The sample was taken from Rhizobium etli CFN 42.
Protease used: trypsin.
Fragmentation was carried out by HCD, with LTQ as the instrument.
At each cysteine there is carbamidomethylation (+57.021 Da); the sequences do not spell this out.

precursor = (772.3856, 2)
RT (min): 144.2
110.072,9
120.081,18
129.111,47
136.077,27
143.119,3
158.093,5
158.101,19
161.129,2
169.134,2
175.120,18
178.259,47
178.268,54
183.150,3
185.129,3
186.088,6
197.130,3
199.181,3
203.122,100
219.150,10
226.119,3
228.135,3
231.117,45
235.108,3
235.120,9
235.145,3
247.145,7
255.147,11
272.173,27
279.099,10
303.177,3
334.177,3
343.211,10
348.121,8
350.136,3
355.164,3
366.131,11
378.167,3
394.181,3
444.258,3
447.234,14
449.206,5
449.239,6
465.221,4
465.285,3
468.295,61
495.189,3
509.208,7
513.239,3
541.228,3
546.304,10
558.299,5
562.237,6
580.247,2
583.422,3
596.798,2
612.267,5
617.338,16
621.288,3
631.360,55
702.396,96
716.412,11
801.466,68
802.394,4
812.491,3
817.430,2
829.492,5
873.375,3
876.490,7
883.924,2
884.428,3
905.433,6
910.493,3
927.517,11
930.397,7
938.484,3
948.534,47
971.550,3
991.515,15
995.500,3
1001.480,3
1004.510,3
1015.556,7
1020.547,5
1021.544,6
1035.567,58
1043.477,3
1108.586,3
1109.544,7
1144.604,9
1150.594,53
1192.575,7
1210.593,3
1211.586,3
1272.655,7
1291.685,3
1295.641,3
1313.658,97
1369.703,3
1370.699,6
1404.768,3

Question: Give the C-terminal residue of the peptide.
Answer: Arginine [R].

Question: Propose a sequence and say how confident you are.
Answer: MVYDSFVAYPVPR
P(correct): 0.99

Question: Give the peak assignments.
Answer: 120.081 [F immonium] | 136.077 [Y immonium] | 158.093 [y1-NH3] | 169.134 [internal PV-CO] | 175.120 [y1] | 197.130 [internal PV] | 203.122 [a2] | 219.150 [internal FV-CO] | 231.117 [b2] | 235.108 [internal SF] | 247.145 [internal FV] | 255.147 [y2-NH3] | 272.173 [y2] | 279.099 [internal YD] | 334.177 [internal SFV] | 348.121 [internal YDS-H2O] | 350.136 [internal DSF] | 366.131 [internal YDS] | 378.167 [internal VYD] | 394.181 [b3] | 449.206 [internal DSFV] | 468.295 [y4] | 509.208 [b4] | 631.360 [y5] | 702.396 [y6] | 801.466 [y7] | 948.534 [y8] | 1035.567 [y9] | 1150.594 [y10] | 1295.641 [y11-H2O] | 1313.658 [y11]

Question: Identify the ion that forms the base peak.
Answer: Assignment for m/z 203.122: a2, i.e. the first 2 residues (MV), charge 1+, minus CO.

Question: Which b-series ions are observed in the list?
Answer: b2, b3 and b4.